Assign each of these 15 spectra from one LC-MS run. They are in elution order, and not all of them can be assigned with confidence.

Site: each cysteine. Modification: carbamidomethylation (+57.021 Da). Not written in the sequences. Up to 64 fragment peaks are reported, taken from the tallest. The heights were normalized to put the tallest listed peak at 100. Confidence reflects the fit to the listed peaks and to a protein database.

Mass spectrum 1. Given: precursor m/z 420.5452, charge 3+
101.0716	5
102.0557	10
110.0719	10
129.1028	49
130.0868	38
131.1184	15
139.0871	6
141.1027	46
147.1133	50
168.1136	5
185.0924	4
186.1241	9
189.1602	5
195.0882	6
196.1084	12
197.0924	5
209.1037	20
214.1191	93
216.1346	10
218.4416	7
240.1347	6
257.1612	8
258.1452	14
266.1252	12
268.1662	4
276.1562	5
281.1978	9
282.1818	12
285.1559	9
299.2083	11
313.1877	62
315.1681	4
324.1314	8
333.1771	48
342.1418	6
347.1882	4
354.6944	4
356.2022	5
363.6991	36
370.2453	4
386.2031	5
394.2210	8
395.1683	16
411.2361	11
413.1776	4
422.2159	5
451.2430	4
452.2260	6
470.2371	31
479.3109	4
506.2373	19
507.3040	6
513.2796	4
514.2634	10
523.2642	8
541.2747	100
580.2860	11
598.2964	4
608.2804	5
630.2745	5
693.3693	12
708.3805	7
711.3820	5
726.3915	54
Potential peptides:
  K[GG]EEEVQQQK, 90%
Modifications: a diglycine remnant of ubiquitin on K1
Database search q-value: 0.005
Stretches of unproven order: K1-E4, V5-Q8
Fragment assignments: y1 at 147.1133; b4 at 630.2745; y1-18 at 129.1028; y1-17 at 130.0868; y2-18 at 257.1612; y2-17 at 258.1452; y3-17 at 386.2031; y4-18 at 513.2796; y4-17 at 514.2634; imm. Q at 101.0716; imm. E at 102.0557

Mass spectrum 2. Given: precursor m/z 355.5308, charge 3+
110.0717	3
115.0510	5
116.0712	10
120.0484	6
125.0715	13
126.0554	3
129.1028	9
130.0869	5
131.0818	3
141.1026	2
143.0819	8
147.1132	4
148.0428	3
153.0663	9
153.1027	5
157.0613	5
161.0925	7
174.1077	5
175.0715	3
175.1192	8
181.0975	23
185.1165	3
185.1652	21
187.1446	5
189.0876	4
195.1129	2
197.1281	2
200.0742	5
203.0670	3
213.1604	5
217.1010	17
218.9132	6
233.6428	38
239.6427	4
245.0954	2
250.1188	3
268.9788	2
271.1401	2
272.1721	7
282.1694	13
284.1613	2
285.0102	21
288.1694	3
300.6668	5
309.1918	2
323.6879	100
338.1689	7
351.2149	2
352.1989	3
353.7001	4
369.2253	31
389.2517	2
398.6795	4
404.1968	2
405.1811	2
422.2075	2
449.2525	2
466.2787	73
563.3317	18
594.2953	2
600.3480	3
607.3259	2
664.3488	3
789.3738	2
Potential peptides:
  STIVK[GG]QM[Oxidation]K, 90%
Modifications: a diglycine remnant of ubiquitin on K5 and oxidation on M7
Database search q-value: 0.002
Stretches of unproven order: S1-T2, I3-V4, Q6-M7
Fragment assignments: y1 at 147.1132; y3 at 422.2075; y4 at 664.3488; b2 at 189.0876; y1-18 at 129.1028; y1-17 at 130.0869; y3-18 at 404.1968; y3-17 at 405.1811; y4-64 at 600.3480; b3-18 at 284.1613; a2 at 161.0925

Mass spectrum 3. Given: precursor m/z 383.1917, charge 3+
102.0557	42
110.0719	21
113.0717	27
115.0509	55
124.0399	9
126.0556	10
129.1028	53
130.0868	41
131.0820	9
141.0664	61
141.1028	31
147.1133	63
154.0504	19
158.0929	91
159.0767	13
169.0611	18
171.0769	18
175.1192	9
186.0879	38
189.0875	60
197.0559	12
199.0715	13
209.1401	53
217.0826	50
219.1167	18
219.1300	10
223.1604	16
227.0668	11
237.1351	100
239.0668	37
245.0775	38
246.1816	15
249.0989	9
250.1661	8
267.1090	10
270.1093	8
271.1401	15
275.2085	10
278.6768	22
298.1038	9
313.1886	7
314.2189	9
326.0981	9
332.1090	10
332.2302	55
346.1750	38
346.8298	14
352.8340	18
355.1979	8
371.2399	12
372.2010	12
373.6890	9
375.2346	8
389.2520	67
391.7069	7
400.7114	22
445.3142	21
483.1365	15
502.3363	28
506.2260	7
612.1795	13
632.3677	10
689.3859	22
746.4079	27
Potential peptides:
  NASEDEIK[GG]K, 99%
Modifications: a diglycine remnant of ubiquitin on K8
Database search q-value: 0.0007
Stretches of unproven order: N1-A2, S3-E4, D5-E6
Fragment assignments: y1 at 147.1133; y2 at 389.2520; y3 at 502.3363; y5 at 746.4079; b2 at 186.0879; y1-18 at 129.1028; y1-17 at 130.0868; y2-18 at 371.2399; b2-17 at 169.0611; a2 at 158.0929; int(SED) at 332.1090; imm. E at 102.0557

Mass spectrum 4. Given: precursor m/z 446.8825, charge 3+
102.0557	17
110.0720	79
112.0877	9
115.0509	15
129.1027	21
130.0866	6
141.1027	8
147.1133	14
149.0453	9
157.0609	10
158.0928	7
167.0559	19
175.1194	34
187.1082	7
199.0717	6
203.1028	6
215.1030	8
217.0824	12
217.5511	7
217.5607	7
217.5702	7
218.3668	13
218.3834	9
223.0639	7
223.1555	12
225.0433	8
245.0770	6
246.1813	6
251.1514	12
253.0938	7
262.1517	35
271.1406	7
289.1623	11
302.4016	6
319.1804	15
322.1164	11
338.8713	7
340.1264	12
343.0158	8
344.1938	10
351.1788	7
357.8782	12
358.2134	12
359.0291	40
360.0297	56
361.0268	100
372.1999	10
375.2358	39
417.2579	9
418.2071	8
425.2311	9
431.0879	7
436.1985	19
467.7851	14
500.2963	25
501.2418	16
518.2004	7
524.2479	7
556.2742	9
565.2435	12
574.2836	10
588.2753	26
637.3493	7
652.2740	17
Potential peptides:
  TK[GG]TEISEM[Oxidation]NR, 90%
Modifications: a diglycine remnant of ubiquitin on K2 and oxidation on M8
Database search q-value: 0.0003
Stretches of unproven order: T1-K2, T3-E4
Fragment assignments: y1 at 175.1194; y2 at 289.1623; y3 at 436.1985; y4 at 565.2435; y5 at 652.2740; b2 at 344.1938; b4 at 574.2836; y1-17 at 158.0928; y3-64 at 372.1999; y4-64 at 501.2418; y5-64 at 588.2753; b4-18 at 556.2742; imm. E at 102.0557; imm. R-17 at 112.0877

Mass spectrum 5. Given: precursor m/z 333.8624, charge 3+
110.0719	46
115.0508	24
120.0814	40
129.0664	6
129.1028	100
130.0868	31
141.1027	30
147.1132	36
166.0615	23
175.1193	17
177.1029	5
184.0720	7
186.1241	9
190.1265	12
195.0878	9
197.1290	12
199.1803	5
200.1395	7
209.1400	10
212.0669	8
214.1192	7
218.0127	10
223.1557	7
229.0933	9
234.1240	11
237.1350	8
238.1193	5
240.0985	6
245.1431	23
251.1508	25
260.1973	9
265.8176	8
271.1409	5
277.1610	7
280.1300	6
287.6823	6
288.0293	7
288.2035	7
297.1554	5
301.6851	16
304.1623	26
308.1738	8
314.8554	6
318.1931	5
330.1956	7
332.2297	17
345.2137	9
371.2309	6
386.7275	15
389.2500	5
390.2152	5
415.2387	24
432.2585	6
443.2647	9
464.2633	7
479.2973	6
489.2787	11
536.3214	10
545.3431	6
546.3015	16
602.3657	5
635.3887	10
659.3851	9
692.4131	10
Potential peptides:
  IHGVGFK[GG]K, 95%
Modifications: a diglycine remnant of ubiquitin on K7
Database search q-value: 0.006
Stretches of unproven order: I1-H2, V4-G5
Fragment assignments: y1 at 147.1132; y2 at 389.2500; y3 at 536.3214; y5 at 692.4131; b2 at 251.1508; b3 at 308.1738; b5 at 464.2633; y1-18 at 129.1028; y1-17 at 130.0868; a2 at 223.1557; int(GVG) at 214.1192; int(VGFK[GG]) at 546.3015; imm. H at 110.0719; imm. F at 120.0814

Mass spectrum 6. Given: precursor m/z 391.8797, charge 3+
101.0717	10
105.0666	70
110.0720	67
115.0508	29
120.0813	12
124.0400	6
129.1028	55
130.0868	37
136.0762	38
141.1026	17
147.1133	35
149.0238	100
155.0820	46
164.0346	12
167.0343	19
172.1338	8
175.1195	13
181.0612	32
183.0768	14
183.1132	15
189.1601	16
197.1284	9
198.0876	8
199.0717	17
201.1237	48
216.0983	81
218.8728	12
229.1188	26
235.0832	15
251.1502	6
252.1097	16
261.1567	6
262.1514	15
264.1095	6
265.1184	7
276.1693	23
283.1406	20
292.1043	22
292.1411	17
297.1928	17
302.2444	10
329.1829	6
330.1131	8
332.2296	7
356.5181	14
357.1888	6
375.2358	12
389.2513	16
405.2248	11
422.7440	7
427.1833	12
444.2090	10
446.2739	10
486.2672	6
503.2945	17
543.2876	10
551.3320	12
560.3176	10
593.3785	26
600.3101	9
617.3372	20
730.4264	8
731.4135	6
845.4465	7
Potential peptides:
  SQLDINNK[GG]K, 99%
Modifications: a diglycine remnant of ubiquitin on K8
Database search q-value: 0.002
Stretches of unproven order: S1-Q2
Fragment assignments: y1 at 147.1133; y2 at 389.2513; y3 at 503.2945; y4 at 617.3372; y5 at 730.4264; y6 at 845.4465; b2 at 216.0983; b3 at 329.1829; b4 at 444.2090; y1-18 at 129.1028; y1-17 at 130.0868; y3-17 at 486.2672; y4-17 at 600.3101; b2-18 at 198.0876; b2-17 at 199.0717; b4-17 at 427.1833; imm. Q at 101.0717

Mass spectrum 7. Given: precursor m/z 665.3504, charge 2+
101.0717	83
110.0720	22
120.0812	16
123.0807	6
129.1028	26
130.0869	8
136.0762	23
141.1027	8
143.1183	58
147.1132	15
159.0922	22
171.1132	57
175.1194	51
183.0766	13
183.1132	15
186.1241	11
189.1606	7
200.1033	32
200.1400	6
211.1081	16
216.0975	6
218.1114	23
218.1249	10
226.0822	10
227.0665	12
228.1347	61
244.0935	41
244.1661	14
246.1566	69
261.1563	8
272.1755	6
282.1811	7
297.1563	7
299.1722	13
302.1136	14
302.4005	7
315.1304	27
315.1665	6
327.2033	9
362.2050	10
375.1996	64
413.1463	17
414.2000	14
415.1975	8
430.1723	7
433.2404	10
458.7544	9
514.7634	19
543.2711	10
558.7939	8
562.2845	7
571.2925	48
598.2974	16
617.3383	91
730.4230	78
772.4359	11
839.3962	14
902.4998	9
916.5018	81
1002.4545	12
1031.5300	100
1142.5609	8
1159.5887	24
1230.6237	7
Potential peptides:
  VAQDWLK[GG]EAR, 99%
Modifications: a diglycine remnant of ubiquitin on K7
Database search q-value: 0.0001
Stretches of unproven order: none
Fragment assignments: y1 at 175.1194; y2 at 246.1566; y3 at 375.1996; y4 at 617.3383; y5 at 730.4230; y6 at 916.5018; y6^2+ at 458.7544; y7 at 1031.5300; y8 at 1159.5887; y9 at 1230.6237; b2 at 171.1132; b3 at 299.1722; b4 at 414.2000; y8-17 at 1142.5609; y8-18^2+ at 571.2925; a2 at 143.1183; int(AQ) at 200.1033; int(QD-28) at 216.0975; int(QD) at 244.0935; int(DW) at 302.1136; int(AQD) at 315.1304; int(DWL) at 415.1975; int(QDW) at 430.1723; imm. Q at 101.0717; imm. W at 159.0922

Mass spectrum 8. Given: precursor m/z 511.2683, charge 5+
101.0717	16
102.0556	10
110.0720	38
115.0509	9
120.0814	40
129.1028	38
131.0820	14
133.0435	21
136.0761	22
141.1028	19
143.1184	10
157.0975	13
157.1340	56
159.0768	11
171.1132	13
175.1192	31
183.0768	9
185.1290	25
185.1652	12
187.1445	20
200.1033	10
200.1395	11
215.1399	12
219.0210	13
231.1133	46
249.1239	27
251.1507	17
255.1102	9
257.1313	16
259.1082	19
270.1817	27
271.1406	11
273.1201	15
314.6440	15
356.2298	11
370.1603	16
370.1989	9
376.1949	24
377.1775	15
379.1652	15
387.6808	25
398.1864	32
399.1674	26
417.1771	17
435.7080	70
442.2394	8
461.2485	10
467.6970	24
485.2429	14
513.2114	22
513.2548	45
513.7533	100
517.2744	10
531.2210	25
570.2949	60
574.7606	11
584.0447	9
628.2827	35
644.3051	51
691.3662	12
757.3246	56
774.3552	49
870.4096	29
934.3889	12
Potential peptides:
  LAQGLTHLGK[GG]GTLTLCPYHSDR, 90%
Modifications: a diglycine remnant of ubiquitin on K10
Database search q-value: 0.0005
Stretches of unproven order: L1-A2, Q3-L13, T14-L15, P17-H19, S20-D21
Fragment assignments: y1 at 175.1192; y3 at 377.1775; y6 at 774.3552; y6^2+ at 387.6808; y7 at 934.3889; y7^2+ at 467.6970; y9^2+ at 574.7606; b2 at 185.1290; y2-17 at 273.1201; y6-17 at 757.3246; y6-17^2+ at 379.1652; a2 at 157.1340; int(PYH) at 398.1864; imm. Q at 101.0717; imm. H at 110.0720; imm. C(cam) at 133.0435; imm. Y at 136.0761

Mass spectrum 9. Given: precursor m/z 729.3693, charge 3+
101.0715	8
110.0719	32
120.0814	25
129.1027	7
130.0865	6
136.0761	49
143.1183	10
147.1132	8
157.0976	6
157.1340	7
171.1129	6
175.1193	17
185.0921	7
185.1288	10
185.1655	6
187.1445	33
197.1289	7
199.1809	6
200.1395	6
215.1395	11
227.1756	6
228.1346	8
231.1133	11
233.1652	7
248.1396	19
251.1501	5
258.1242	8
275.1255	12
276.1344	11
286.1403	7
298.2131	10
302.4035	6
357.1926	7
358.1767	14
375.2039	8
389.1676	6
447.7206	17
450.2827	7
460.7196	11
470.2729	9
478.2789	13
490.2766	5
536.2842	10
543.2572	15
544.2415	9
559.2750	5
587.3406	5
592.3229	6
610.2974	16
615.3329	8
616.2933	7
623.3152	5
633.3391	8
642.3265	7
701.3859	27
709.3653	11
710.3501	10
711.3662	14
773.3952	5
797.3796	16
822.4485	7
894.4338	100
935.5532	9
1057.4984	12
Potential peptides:
  QFVADVK[GG]NLYPSSSPYTR, 99%
Modifications: a diglycine remnant of ubiquitin on K7
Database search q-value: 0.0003
Stretches of unproven order: Q1-F2, A4-L9, P15-T17
Fragment assignments: y1 at 175.1193; y4 at 536.2842; y5 at 623.3152; y6 at 710.3501; y7 at 797.3796; y8 at 894.4338; y8^2+ at 447.7206; y9 at 1057.4984; b2 at 276.1344; b3 at 375.2039; b2-18 at 258.1242; b3-18 at 357.1926; b3-17 at 358.1767; b5-18 at 543.2572; b5-17 at 544.2415; b6-18 at 642.3265; b13-18^2+ at 773.3952; a1 at 101.0715; a2 at 248.1396; int(VA-28) at 143.1183; int(PS-28) at 157.0976; int(VA) at 171.1129; int(PS) at 185.0921; int(NL-28) at 200.1395; int(NL) at 228.1346; int(VAD) at 286.1403; int(K[GG]NL) at 470.2729; int(K[GG]NLY) at 633.3391; imm. F at 120.0814; imm. Y at 136.0761

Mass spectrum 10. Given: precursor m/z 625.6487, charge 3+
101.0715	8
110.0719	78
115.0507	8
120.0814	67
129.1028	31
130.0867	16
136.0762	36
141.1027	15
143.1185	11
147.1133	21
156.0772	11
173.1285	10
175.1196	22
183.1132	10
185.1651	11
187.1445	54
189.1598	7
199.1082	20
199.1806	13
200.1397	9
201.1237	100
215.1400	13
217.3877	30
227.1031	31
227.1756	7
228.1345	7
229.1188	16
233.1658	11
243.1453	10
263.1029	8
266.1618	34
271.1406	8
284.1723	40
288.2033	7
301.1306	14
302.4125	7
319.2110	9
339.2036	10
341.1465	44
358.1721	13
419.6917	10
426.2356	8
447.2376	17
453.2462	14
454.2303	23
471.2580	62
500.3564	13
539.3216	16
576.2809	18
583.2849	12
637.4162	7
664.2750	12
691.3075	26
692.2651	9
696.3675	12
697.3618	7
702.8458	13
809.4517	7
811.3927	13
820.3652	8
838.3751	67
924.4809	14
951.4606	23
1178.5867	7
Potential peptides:
  DLK[GG]PENLLFDEYHK, 99%
Modifications: a diglycine remnant of ubiquitin on K3
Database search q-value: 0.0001
Stretches of unproven order: D1-L2, P4-E5
Fragment assignments: y1 at 147.1133; y2 at 284.1723; y3 at 447.2376; y4 at 576.2809; y5 at 691.3075; y6 at 838.3751; y6^2+ at 419.6917; y7 at 951.4606; y9 at 1178.5867; y11^2+ at 702.8458; b2 at 229.1188; b3 at 471.2580; b6 at 811.3927; b7 at 924.4809; y1-18 at 129.1028; y1-17 at 130.0867; y2-18 at 266.1618; y6-18 at 820.3652; b3-18 at 453.2462; b3-17 at 454.2303; a2 at 201.1237; int(PE-28) at 199.1082; int(LL-28) at 199.1806; int(NL-28) at 200.1397; int(PE) at 227.1031; int(LL) at 227.1756; int(NL) at 228.1345; int(FD) at 263.1029; int(YH) at 301.1306; int(PEN) at 341.1465; int(K[GG]PEN) at 583.2849; imm. H at 110.0719; imm. F at 120.0814; imm. Y at 136.0762

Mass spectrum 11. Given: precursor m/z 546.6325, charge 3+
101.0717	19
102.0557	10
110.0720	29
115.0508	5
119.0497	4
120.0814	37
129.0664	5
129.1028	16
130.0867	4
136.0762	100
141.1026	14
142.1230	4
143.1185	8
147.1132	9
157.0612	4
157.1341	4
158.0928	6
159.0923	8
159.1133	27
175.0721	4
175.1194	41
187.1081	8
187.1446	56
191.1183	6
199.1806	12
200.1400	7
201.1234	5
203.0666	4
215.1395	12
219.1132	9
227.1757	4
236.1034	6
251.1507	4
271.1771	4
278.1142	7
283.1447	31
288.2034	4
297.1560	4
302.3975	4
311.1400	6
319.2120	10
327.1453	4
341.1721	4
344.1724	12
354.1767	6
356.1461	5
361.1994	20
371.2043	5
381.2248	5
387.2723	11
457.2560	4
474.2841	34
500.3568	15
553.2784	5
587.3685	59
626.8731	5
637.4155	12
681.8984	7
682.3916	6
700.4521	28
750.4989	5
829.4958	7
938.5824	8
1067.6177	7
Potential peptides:
  YFK[GG]QQEIILWR, 99%
Modifications: a diglycine remnant of ubiquitin on K3
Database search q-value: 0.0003
Stretches of unproven order: Y1-F2
Fragment assignments: y1 at 175.1194; y2 at 361.1994; y3 at 474.2841; y4 at 587.3685; y5 at 700.4521; y6 at 829.4958; b2 at 311.1400; b3 at 553.2784; b4^2+ at 341.1721; y1-17 at 158.0928; y2-17 at 344.1724; y3-17 at 457.2560; a2 at 283.1447; int(II-28) at 199.1806; int(II) at 227.1757; int(K[GG]Q) at 371.2043; imm. Q at 101.0717; imm. E at 102.0557; imm. F at 120.0814; imm. Y at 136.0762; imm. W at 159.0923

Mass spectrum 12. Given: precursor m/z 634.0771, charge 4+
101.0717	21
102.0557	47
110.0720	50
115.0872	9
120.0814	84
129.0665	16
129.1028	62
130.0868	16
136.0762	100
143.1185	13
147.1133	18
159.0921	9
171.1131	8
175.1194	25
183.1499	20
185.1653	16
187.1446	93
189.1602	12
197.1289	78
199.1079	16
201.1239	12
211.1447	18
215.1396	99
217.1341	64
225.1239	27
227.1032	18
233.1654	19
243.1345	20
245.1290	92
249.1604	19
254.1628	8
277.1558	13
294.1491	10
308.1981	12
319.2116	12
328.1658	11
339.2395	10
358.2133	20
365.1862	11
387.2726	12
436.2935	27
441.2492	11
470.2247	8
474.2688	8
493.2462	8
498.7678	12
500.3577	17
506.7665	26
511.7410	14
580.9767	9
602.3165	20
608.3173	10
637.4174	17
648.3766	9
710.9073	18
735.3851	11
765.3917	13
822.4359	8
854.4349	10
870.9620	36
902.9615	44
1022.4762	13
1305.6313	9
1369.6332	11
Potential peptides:
  EIEPFLPPLKPDYCVK[GG]QAM[Oxidation]K, 90%
Modifications: a diglycine remnant of ubiquitin on K16 and oxidation on M19
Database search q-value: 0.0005
Stretches of unproven order: E1-I2, E3-L6, P8-K10, P11-V15
Fragment assignments: y1 at 147.1133; y2 at 294.1491; y3 at 365.1862; y4 at 493.2462; y5 at 735.3851; y10 at 1369.6332; y13^2+ at 854.4349; y14^2+ at 902.9615; b2 at 243.1345; y1-18 at 129.1028; y1-17 at 130.0868; y10-64 at 1305.6313; y13-64^2+ at 822.4359; y14-64^2+ at 870.9620; b2-18 at 225.1239; a1 at 102.0557; a2 at 215.1396; int(LPP) at 308.1981; int(PLK) at 339.2395; int(PFL) at 358.2133; int(PPLK) at 436.2935; int(PPLKPD) at 648.3766; imm. Q at 101.0717; imm. F at 120.0814; imm. Y at 136.0762

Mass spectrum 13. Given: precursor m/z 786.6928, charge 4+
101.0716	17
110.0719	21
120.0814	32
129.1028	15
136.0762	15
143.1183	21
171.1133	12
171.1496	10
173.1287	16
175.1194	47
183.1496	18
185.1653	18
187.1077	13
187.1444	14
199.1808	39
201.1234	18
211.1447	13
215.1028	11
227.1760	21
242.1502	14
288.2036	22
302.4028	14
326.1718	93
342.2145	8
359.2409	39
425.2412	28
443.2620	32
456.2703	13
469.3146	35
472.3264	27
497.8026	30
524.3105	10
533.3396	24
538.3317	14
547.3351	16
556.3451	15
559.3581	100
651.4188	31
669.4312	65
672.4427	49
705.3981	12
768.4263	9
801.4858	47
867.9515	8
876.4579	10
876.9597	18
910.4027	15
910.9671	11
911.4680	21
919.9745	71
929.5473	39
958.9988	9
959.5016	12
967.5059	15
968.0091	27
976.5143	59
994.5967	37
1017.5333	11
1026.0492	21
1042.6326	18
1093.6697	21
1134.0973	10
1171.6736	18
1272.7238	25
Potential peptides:
  LLK[GG]SIPLDVVLSNNNHTEIQEISLALR, 99%
Modifications: a diglycine remnant of ubiquitin on K3
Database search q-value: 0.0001
Stretches of unproven order: P6-D8
Fragment assignments: y1 at 175.1194; y2 at 288.2036; y3 at 359.2409; y4 at 472.3264; y5 at 559.3581; y6 at 672.4427; y7 at 801.4858; y8 at 929.5473; y9 at 1042.6326; y10 at 1171.6736; y11 at 1272.7238; y12^2+ at 705.3981; y15^2+ at 876.4579; y16^2+ at 919.9745; y17^2+ at 976.5143; y18^2+ at 1026.0492; b2 at 227.1760; b3 at 469.3146; b4 at 556.3451; b5 at 669.4312; b8 at 994.5967; b8^2+ at 497.8026; b9 at 1093.6697; b9^2+ at 547.3351; y3-17 at 342.2145; y8-18^2+ at 456.2703; y15-17^2+ at 867.9515; y16-18^2+ at 910.9671; y16-17^2+ at 911.4680; y17-18^2+ at 967.5059; y17-17^2+ at 968.0091; y18-17^2+ at 1017.5333; b4-18 at 538.3317; b5-18 at 651.4188; a2 at 199.1808; int(SI-28) at 173.1287; int(IP-28) at 183.1496; int(DV-28) at 187.1077; int(SI) at 201.1234; int(IP) at 211.1447; int(DV) at 215.1028; int(IQ) at 242.1502; int(PLD) at 326.1718; int(PLDV) at 425.2412; int(LK[GG]S) at 443.2620; int(PLDVV) at 524.3105; imm. Q at 101.0716; imm. H at 110.0719; y15^2+ M+1 at 876.9597

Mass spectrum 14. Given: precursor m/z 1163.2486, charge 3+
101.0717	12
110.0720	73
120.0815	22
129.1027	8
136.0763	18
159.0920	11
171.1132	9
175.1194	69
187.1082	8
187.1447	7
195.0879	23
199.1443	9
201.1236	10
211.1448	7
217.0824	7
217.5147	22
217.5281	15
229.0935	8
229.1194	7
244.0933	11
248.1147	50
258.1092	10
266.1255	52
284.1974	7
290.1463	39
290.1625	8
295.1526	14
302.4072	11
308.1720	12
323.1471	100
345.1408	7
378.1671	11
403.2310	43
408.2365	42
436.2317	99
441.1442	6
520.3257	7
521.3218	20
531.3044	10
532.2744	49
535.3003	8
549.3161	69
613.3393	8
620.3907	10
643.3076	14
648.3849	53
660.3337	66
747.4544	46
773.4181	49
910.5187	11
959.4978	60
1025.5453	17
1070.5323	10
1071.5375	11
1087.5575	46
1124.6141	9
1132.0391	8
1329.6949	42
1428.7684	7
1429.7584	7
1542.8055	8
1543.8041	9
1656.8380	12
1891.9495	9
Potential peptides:
  GAHGIIVVYDVTDQESFNNVK[GG]QWLQEIDR, 99%
Modifications: a diglycine remnant of ubiquitin on K21
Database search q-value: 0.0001
Stretches of unproven order: G1-H3, D13-F17
Fragment assignments: y1 at 175.1194; y2 at 290.1463; y3 at 403.2310; y4 at 532.2744; y5 at 660.3337; y6 at 773.4181; y7 at 959.4978; y8 at 1087.5575; y9 at 1329.6949; y10 at 1428.7684; y11 at 1542.8055; y12 at 1656.8380; y17^2+ at 1132.0391; b3 at 266.1255; b4 at 323.1471; b5 at 436.2317; b6 at 549.3161; b7 at 648.3849; b8 at 747.4544; b9 at 910.5187; b10 at 1025.5453; b11 at 1124.6141; b12^2+ at 613.3393; y5-17 at 643.3076; y8-17 at 1070.5323; b3-18 at 248.1147; b6-18 at 531.3044; a2 at 101.0717; a4 at 295.1526; a5 at 408.2365; a6 at 521.3218; a7 at 620.3907; int(GI) at 171.1132; int(HG) at 195.0879; int(VV) at 199.1443; int(VT) at 201.1236; int(TD) at 217.0824; int(NN) at 229.0935; int(ID) at 229.1194; int(DQ) at 244.0933; int(QE) at 258.1092; int(GII) at 284.1974; int(HGI) at 308.1720; int(TDQ) at 345.1408; int(VYD) at 378.1671; imm. H at 110.0720; imm. F at 120.0815; imm. Y at 136.0763; imm. W at 159.0920; y8-17 M+1 at 1071.5375; y11 M+1 at 1543.8041

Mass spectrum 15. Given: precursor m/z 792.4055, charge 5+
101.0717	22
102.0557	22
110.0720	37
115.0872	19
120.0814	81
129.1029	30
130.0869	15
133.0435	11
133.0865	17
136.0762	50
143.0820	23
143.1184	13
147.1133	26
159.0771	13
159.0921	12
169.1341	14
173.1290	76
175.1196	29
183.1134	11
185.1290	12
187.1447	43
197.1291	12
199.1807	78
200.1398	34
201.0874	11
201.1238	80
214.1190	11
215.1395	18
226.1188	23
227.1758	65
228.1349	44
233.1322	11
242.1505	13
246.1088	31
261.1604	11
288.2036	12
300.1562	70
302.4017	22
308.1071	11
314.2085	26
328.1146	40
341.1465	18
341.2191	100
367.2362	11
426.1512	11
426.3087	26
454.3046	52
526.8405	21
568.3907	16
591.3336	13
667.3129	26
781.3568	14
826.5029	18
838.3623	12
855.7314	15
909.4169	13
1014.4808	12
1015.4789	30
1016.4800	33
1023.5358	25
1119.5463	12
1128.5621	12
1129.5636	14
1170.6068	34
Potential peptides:
  TVLLSLQALLAAAEPDDPQDAVVANQYK[GG]QNPEM[Oxidation]FK, 60%
Fragment assignments: y1 at 147.1133; y5 at 667.3129; y6 at 781.3568; y7 at 909.4169; b2 at 201.1238; b3 at 314.2085; b8 at 826.5029; y1-18 at 129.1029; y1-17 at 130.0869; b2-18 at 183.1134; a2 at 173.1290; int(AAA) at 214.1190; int(PDD) at 328.1146; int(DPQ) at 341.1465; int(AVVA) at 341.2191; imm. Q at 101.0717; imm. E at 102.0557; imm. F at 120.0814; imm. Y at 136.0762

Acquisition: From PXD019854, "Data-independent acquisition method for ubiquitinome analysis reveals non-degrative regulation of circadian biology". The sample originates from Homo sapiens. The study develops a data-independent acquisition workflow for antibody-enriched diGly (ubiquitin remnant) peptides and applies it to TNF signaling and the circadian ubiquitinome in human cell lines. Peptides were generated by digestion with trypsin. These are HCD spectra acquired on Q Exactive.